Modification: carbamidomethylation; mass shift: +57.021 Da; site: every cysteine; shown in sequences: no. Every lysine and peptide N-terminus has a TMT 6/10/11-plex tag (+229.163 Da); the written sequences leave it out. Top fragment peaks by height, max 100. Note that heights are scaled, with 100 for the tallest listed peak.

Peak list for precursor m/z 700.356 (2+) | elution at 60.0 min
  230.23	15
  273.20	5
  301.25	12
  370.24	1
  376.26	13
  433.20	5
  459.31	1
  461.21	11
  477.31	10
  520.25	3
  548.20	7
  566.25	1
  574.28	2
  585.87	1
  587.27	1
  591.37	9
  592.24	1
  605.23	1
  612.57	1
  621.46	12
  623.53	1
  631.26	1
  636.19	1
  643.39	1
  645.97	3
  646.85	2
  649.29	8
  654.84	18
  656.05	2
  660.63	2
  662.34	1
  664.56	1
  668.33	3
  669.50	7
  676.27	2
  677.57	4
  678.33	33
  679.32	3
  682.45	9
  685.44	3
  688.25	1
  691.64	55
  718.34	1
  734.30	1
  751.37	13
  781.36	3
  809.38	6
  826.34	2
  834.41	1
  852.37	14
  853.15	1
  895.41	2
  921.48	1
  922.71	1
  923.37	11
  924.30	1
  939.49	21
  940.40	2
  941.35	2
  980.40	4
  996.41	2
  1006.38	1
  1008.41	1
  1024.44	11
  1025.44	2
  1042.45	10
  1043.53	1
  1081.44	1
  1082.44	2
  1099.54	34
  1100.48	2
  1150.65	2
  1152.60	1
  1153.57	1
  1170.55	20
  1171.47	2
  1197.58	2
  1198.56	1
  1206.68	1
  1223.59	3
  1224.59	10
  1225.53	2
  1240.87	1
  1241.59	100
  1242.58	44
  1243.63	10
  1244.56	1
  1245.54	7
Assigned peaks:
m/z 273.20: a1
m/z 301.25: b1
m/z 376.26: y1
m/z 433.20: a2
m/z 461.21: b2
m/z 477.31: y2
m/z 520.25: a3
m/z 548.20: b3
m/z 591.37: y3
m/z 592.24: y3 M+1
m/z 649.29: b4
m/z 691.64: prec-H2O++
m/z 751.37: y4
m/z 781.36: a5
m/z 809.38: b5
m/z 852.37: y5
m/z 923.37: b6
m/z 924.30: b6 M+1
m/z 939.49: y6
m/z 940.40: y6 M+1
m/z 996.41: a7
m/z 1024.44: b7
m/z 1025.44: b7 M+1
m/z 1099.54: y7
m/z 1100.48: y7 M+1
Putative peptide: ACSTCNTK
Chance of being right: 99%
Could also be: none close
Mods: only the fixed ones | Molecular formula: C50[13C]8H100N14[15N]2O19S2 | Calculated mass: 1398.7001 Da | Intensity explained: 41% | Bonds covered: 7 of 7 | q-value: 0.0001 | Observed mass: 1398.697 Da

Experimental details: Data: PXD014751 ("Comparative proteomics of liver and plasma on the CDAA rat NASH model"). Biological source: Rattus norvegicus. Conditions of this sample: strain: Han Wistar (RjHan:WI); time: 12 weeks on diet; diet: CDAA and CSAA animals mixed in one TMT plex. The digestion used trypsin. The spectra come from Orbitrap Fusion Lumos, and fragmentation was by CID. MS2 resolution: low (0.5 m/z tolerance).